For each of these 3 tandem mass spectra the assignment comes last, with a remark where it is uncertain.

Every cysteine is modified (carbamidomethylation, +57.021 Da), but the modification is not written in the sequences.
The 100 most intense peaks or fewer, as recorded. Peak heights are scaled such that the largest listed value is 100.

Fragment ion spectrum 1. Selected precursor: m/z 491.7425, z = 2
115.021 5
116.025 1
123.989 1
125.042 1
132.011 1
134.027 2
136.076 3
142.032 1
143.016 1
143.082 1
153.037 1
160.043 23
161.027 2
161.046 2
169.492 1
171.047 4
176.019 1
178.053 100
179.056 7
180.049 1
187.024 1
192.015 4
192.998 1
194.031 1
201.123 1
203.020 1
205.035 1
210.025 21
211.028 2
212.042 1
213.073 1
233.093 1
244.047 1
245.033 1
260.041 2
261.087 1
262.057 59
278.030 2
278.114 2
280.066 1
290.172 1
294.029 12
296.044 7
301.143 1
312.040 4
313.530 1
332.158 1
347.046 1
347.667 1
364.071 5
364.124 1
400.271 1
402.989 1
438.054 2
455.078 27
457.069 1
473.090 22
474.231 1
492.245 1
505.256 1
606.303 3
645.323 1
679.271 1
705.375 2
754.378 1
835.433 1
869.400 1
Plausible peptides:
- YNVTGCLR 70%
- something unlisted 30%
Fragment annotation: [(505.256, "y(4)"), (606.303, "y(5)"), (705.375, "y(6)"), (278.114, "b(2)"), (261.087, "b(2)-NH3"), (136.076, "imm. Y")]

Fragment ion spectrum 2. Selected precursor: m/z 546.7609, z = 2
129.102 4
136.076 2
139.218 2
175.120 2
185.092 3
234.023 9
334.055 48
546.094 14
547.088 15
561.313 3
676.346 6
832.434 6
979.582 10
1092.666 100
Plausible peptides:
- EMGVDWSLR 90%
Precursor error: +0.2 ppm | Share of listed intensity explained: 8% | Protein match: RNA-splicing ligase RtcB homolog (RTCB, Q9Y3I0)
Fragment annotation: [(175.120, "y(1)"), (561.313, "y(4)"), (676.346, "y(5)"), (832.434, "y(7)")]

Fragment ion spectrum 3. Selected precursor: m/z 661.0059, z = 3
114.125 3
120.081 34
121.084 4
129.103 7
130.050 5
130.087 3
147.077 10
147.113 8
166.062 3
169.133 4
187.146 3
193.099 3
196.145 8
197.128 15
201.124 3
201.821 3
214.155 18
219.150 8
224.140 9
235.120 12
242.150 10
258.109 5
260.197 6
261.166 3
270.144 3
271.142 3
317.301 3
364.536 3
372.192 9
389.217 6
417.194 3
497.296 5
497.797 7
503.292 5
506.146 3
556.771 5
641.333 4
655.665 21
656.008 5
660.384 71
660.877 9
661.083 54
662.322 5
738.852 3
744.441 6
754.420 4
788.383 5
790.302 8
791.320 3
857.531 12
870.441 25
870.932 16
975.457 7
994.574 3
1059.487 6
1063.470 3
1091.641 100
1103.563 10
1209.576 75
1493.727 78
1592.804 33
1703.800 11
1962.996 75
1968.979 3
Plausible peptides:
- QLFVGNLPHDIDENELK 99%
Precursor error: +0.3 ppm | Share of listed intensity explained: 44% | Protein match: Ras GTPase-activating protein-binding protein 2 (G3BP2, Q9UN86)
Fragment annotation: [(147.113, "y(1)"), (260.197, "y(2)"), (503.292, "y(4)"), (975.457, "y(8)"), (556.771, "y(9)(2+)"), (1209.576, "y(10)"), (1493.727, "y(13)"), (1592.804, "y(14)"), (870.441, "y(15)(2+)"), (242.150, "b(2)"), (389.217, "b(3)"), (129.103, "y(1)-H2O"), (130.087, "y(1)-NH3"), (738.852, "y(13)-NH3(2+)"), (224.140, "b(2)-H2O"), (372.192, "b(3)-NH3"), (641.333, "b(6)-H2O"), (754.420, "b(7)-H2O"), (1103.563, "b(10)-H2O"), (788.383, "b(14)-NH3(2+)"), (1703.800, "b(15)-H2O"), (214.155, "a(2)"), (235.120, "internal PH"), (271.142, "internal VGN"), (120.081, "imm. F"), (121.084, "imm. F 13C")]

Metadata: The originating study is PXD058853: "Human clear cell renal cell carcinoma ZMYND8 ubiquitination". The origin of the sample is Homo sapiens. The proteins had been digested by trypsin. The mass spectrometer was LTQ Orbitrap Elite. Multiply charged fragments may be listed at their singly charged m/z, since the data were charge-deconvoluted.